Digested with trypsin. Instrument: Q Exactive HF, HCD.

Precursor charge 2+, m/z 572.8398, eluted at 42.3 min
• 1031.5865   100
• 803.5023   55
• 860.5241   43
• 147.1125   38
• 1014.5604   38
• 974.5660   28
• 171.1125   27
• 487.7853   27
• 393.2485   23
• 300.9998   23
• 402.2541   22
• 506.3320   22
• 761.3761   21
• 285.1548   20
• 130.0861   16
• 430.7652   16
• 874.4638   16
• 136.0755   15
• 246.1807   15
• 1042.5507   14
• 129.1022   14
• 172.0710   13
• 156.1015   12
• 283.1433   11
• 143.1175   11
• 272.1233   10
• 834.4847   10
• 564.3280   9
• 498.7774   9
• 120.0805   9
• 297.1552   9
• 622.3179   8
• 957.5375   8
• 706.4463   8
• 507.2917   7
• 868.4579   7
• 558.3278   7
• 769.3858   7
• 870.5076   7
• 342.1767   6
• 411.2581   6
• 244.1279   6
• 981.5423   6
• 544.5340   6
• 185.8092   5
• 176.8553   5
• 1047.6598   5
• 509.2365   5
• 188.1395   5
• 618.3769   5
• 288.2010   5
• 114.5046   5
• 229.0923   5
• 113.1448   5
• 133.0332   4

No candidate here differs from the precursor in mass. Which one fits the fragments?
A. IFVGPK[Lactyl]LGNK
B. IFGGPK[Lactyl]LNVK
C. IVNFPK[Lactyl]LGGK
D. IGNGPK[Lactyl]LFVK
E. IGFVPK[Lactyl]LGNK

D
Looking at matched b and y ions, we get 2 for A, 3 for B, 2 for C, 15 for D and 5 for E.

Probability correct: 0.90
Assigned peaks: 147.11 is y1 | 246.18 is y2 | 393.25 is y3 | 506.33 is y4 | 706.45 is y5 | 803.50 is y6 | 402.25 is y6(2+) | 860.52 is y7 | 430.77 is y7(2+) | 974.57 is y8 | 487.79 is y8(2+) | 1031.59 is y9 | 171.11 is b2 | 285.15 is b3 | 342.18 is b4 | 129.10 is y1-H2O | 130.09 is y1-NH3 | 957.54 is y8-NH3 | 1014.56 is y9-NH3 | 622.32 is b6-NH3 | 981.54 is b9-NH3 | 143.12 is a2 | 564.33 is parent-NH3(2+) | 172.07 is internal-GN | 229.09 is internal-GNG | 411.26 is internal-PK[Lactyl]L | 558.33 is internal-PK[Lactyl]LF | 120.08 is imm F